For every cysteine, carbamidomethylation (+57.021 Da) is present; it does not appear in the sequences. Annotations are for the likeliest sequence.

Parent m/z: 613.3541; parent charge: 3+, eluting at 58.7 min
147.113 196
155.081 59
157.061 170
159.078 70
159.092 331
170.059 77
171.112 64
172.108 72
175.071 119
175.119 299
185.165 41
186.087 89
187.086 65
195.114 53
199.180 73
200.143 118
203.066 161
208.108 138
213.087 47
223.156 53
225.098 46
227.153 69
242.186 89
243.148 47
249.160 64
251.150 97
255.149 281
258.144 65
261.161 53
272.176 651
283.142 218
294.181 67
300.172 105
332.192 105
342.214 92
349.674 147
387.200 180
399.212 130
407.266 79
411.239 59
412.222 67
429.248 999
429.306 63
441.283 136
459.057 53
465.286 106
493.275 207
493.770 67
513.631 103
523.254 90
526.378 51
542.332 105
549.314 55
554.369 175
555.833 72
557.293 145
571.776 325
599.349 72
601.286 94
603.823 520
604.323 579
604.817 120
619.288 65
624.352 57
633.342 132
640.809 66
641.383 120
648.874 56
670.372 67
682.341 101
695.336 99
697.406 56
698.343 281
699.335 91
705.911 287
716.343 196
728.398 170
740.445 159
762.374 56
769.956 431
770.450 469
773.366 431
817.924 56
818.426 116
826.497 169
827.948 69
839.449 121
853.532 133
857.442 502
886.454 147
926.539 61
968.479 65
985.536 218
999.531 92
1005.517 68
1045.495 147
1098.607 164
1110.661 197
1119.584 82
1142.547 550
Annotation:
y1	147.11
y3	332.19
y4	429.25
y5	542.33
y7	728.40
y8	857.44
y9	985.54
y9++	493.28
y10	1098.61
y11++	599.35
y14++	705.91
y15++	769.96
y16++	826.50
b2	300.17
b4++	243.15
b6	641.38
b7	740.45
b8	853.53
b10	1110.66
b10++	555.83
b12++	648.87
y2-NH3	258.14
y4-NH3	412.22
b3-NH3	411.24
b6-NH3	624.35
a2	272.18
internal PGQ	283.14
internal KGGV	342.21
imm. W	159.09
Best match: WLKGGVVLKEDALPGQK
Reliability: high, 99%
Modified residues: none
Elemental formula: C85H140N22O23
Intensity explained: 39%
Backbone bonds with an ion: 13 of 16
Species: Homo sapiens
Order not fixed by the main ion series: G5-V6, D11-A12, G15-Q16

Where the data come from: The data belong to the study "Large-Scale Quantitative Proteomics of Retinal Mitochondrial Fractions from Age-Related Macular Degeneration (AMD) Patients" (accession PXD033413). The sample comes from Homo sapiens. Sample conditions: material: retinal pigment epithelium, organelle-enriched fraction; clinical group: no AMD (Minnesota Grading System stage 1). The peptides result from digestion with trypsin. The mass spectrometer used for acquisition was Orbitrap Fusion Lumos.